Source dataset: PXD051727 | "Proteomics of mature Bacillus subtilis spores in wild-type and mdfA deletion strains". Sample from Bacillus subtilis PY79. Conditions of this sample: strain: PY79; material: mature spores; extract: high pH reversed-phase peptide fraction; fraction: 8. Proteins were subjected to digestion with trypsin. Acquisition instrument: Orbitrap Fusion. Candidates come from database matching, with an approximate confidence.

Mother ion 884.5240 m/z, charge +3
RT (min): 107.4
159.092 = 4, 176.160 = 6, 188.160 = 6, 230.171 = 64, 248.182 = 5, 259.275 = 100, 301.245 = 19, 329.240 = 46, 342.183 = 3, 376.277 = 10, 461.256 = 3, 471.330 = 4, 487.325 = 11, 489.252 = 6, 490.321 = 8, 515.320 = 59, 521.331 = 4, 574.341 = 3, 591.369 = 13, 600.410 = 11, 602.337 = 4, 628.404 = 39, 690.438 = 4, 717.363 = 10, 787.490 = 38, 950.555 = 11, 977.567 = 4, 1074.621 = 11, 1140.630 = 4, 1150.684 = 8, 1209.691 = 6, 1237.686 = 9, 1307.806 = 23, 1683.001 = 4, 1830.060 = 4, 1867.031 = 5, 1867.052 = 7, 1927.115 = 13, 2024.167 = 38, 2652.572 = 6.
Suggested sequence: (+229.16)-VWLPPFFIDK(+229.16)YPVTNK(+229.16), near certain, 99%
Modified residues: a TMT 6/10/11-plex tag on the N-terminus, a TMT 6/10/11-plex tag on K10 and a TMT 6/10/11-plex tag on K16
Error: +0.2 ppm
Explained intensity: 72%
Taxon: Bacillus subtilis
Order not shown by the fragments: F7-D9
Fragment matches:
- immonium W, 159.092
- whole tag, 230.171
- a1, 301.245
- b1, 329.240
- internal PPF, 342.183
- y1, 376.277
- a2, 487.325
- internal PPFF, 489.252
- y2, 490.321
- b2, 515.320
- internal K(+229.16)Y, 521.331
- y3-NH3, 574.341
- y3, 591.369
- a3, 600.410
- internal PPFFI, 602.337
- b3, 628.404
- y4, 690.438
- internal PPFFID, 717.363
- y5, 787.490
- y6, 950.555
- internal PFFIDK(+229.16), 977.567
- y7, 1307.806
- y10, 1683.001
- y11, 1830.060
- y12, 1927.115
- y13, 2024.167